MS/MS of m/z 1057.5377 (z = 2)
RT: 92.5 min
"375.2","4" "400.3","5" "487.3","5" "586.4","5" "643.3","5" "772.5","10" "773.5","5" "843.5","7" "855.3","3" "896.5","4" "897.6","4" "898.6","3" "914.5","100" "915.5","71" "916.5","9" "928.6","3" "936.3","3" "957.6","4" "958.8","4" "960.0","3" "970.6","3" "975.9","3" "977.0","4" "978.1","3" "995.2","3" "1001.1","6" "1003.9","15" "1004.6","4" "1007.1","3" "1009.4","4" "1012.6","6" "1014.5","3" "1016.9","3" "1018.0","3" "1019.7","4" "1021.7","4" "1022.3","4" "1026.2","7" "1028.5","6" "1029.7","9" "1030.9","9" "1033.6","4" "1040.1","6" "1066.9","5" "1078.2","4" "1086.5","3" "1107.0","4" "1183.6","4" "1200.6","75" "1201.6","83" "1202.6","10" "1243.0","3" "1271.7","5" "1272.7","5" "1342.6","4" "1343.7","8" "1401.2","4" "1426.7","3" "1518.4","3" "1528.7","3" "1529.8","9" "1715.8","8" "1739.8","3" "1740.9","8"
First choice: (+229.16)-AVSVGEAGGAGDPGAAAGDSLR
ID confidence: 0.99
Alternative assignments: none
Mods: a TMT 6/10/11-plex tag on the N-terminus; Elemental formula: C84[13C]4H145N26[15N]O33; Precursor mass error: +0.3 ppm; Bonds covered: 11 of 21; Taxon: Mus musculus; Measured neutral mass: 2113.061 Da; Residues the ladder does not order: A1-V2, P13-D19, S20-R22
Identified fragments:
"375.2","4"[y(3)+] "400.3","5"[b(2)+] "487.3","5"[b(3)+] "586.4","5"[b(4)+] "643.3","5"[b(5)+] "772.5","10"[b(6)+] "773.5","5"[b(6)+ iso1] "843.5","7"[b(7)+] "855.3","3"[?] "896.5","4"[y(10)-H2O+] "897.6","4"[?] "898.6","3"[?] "914.5","100"[y(10)+] "915.5","71"[y(10)+ iso1] "916.5","9"[?] "928.6","3"[?] "936.3","3"[?] "957.6","4"[b(9)+] "958.8","4"[?] "960.0","3"[?] "970.6","3"[?] "975.9","3"[?] "977.0","4"[?] "978.1","3"[?] "995.2","3"[?] "1001.1","6"[?] "1003.9","15"[?] "1004.6","4"[?] "1007.1","3"[?] "1009.4","4"[?] "1012.6","6"[?] "1014.5","3"[?] "1016.9","3"[?] "1018.0","3"[?] "1019.7","4"[?] "1021.7","4"[?] "1022.3","4"[?] "1026.2","7"[?] "1028.5","6"[b(10)+] "1029.7","9"[y(11)+] "1030.9","9"[?] "1033.6","4"[?] "1040.1","6"[?] "1066.9","5"[?] "1078.2","4"[?] "1086.5","3"[y(12)+] "1107.0","4"[?] "1183.6","4"[?] "1200.6","75"[b(12)+] "1201.6","83"[?] "1202.6","10"[?] "1243.0","3"[?] "1271.7","5"[y(15)+] "1272.7","5"[y(15)+ iso1] "1342.6","4"[y(16)+] "1343.7","8"[?] "1401.2","4"[?] "1426.7","3"[?] "1518.4","3"[?] "1528.7","3"[y(18)+] "1529.8","9"[?] "1715.8","8"[?] "1739.8","3"[b(19)+] "1740.9","8"[?]

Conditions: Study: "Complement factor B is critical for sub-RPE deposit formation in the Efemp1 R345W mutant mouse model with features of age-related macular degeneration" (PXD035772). The sample was obtained from Mus musculus. The protease used was trypsin. Note that the data were acquired on Orbitrap Fusion Lumos with CID fragmentation. Expect fragment mass errors of up to 0.5 m/z.